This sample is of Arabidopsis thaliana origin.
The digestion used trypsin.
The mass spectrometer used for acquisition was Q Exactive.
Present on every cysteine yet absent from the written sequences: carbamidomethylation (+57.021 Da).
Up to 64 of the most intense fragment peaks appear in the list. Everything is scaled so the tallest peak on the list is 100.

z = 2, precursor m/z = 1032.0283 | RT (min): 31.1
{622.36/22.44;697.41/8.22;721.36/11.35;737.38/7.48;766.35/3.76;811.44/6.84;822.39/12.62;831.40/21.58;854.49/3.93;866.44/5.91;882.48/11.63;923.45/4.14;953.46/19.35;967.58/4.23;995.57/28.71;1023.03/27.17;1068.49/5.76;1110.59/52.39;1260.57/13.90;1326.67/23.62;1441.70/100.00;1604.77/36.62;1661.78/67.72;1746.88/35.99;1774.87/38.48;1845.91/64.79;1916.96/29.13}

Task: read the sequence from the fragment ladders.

The 2+ precursor at m/z 1032.0283 corresponds to a neutral mass of 2062.042 Da.

y ions: C-terminus first, starting mass water plus a proton (19.018):
y(n) 622.36: +603.34 = a gap, left open
y(n) 737.38: +115.02 = D
y(n) 866.44: +129.06 = E
y(n) 953.46: +87.02 = S
y(n) 1068.49: +115.03 = D
From the final y ion to the full peptide (MH+): 994.56 = a gap, left open

b ladder as read from the N-terminus, with a proton (1.007) as the base:
b(n) 697.41: +696.40 = a gap, left open
b(n) 811.44: +114.03 = N
b(n) 882.48: +71.04 = A
b(n) 995.57: +113.09 = L/I
b(n) 1110.59: +115.02 = D
b(n) 1326.67: +216.08 = a gap, perhaps D + T, or E + S
b(n) 1441.70: +115.03 = D
b(n) 1604.77: +163.07 = Y
b(n) 1661.78: +57.01 = G
b(n) 1774.87: +113.09 = L/I
b(n) 1845.91: +71.04 = A
b(n) 1916.96: +71.05 = A
Whole peptide (MH+, less water) minus the last b ion: 128.08 = K

So far the sequence reads <696.40>NALDSEDYGLAAK, with masses in place of the unread parts. Mass does not tell L from I, so L stands for either.

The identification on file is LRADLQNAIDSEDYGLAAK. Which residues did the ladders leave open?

- LRADLQ: calculated 696.392, observed 696.40
Whole peptide: calculated 2062.033 Da, measured 2062.042.

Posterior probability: 99%
Fragment assignments:
- y6, 622.36
- b6, 697.41
- b13^2+, 721.36
- y7, 737.38
- b7, 811.44
- b15-H2O^2+, 822.39
- b15^2+, 831.40
- a8, 854.49
- y8, 866.44
- b8, 882.48
- b17^2+, 923.45
- y9, 953.46
- a9, 967.58
- b9, 995.57
- prec-H2O^2+, 1023.03
- y10, 1068.49
- b10, 1110.59
- b12, 1326.67
- b13, 1441.70
- b14, 1604.77
- b15, 1661.78
- a16, 1746.88
- b16, 1774.87
- b17, 1845.91
- b18, 1916.96